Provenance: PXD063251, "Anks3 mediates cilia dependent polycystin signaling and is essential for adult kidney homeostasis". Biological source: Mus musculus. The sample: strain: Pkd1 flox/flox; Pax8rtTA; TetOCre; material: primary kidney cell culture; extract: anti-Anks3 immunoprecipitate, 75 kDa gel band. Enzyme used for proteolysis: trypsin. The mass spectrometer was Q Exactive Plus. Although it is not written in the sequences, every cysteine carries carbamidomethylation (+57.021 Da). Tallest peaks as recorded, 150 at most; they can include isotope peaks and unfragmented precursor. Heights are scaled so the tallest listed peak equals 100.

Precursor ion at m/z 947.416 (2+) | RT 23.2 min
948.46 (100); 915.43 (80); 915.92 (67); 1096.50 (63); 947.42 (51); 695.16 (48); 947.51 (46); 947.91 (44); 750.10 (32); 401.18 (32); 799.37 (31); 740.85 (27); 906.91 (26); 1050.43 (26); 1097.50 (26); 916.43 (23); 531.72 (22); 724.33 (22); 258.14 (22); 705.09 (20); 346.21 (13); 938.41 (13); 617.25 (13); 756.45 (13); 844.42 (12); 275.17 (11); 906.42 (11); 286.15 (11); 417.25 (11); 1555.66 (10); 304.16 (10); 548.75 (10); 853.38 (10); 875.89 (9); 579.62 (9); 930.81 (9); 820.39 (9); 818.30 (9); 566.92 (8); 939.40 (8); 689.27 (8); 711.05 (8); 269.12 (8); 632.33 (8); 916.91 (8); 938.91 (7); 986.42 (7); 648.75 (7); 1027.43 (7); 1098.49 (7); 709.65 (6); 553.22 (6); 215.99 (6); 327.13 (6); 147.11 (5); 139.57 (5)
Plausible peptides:
#1 ERN(deam)TDQASM(ox)PDNTAAQK - 0.98
Modified residues: deamidation on N3 and oxidation on M9
Elemental formula: C73H120N24O33S
Order not fixed by the main ion series: E1-R2, T4-D5, Q6-M9, P10-D11, N12-T13
Assignments: 401.18 -> b3, 1050.43 -> b9, 258.14 -> y2-NH3, 346.21 -> y3, 938.41 -> parent-H2O 2+, 617.25 -> b5, 844.42 -> y8, 275.17 -> y2, 286.15 -> b2, 417.25 -> y4, 1555.66 -> b15-CH4SO, 269.12 -> b2-NH3, 632.33 -> y6, 938.91 -> parent-H2O 2+ M+1, 986.42 -> b9-CH4SO, 327.13 -> internal PDN, 147.11 -> y1